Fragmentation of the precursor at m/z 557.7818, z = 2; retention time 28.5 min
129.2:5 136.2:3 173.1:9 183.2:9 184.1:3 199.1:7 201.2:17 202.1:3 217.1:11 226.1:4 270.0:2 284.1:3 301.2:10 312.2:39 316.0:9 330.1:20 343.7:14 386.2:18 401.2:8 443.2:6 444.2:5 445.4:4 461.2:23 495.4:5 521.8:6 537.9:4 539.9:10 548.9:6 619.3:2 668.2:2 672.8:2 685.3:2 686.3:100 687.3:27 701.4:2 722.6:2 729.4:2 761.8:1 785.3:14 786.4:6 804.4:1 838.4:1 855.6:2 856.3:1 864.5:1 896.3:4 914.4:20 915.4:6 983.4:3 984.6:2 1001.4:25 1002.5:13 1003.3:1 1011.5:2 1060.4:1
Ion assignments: 686.3 -> y6, 312.2 -> b3-H2O, 687.3 -> y6 13C, 1001.4 -> y9, 461.2 -> y4, 914.4 -> y8, 330.1 -> b3, 201.2 -> b2, 785.3 -> y7, 343.7 -> y6++, 1002.5 -> y9 13C, 301.2 -> y3, 173.1 -> a2, 183.2 -> b2-H2O, 401.2 -> a4, 443.2 -> y4-H2O, 915.4 -> y8 13C, 548.9 -> prec-H2O++, 129.2 -> y1-H2O, 896.3 -> y8-H2O, 983.4 -> y9-H2O, 284.1 -> y3-NH3, 984.6 -> y9-H2O 13C
Call: ISEVPQC[Carbamidomethyl]PGK
Estimated probability: 99%
Mods: carbamidomethylation on C7
Chemical formula: C47H79N13O16S
Monoisotopic mass: 1113.5488 Da
Source protein: Titin isoform X1 (ttn.1, A0AC58GHJ4)
Taxon: Danio rerio
Precursor neutral mass: 1113.549 Da

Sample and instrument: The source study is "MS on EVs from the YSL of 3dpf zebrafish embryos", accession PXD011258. In terms of species, the sample is from Danio rerio. Recorded for this sample: material: extracellular vesicles. The peptides result from digestion with trypsin. MS instrument: LTQ Orbitrap | fragmentation: HCD. Low-resolution MS/MS; allow 0.5 m/z on fragment masses.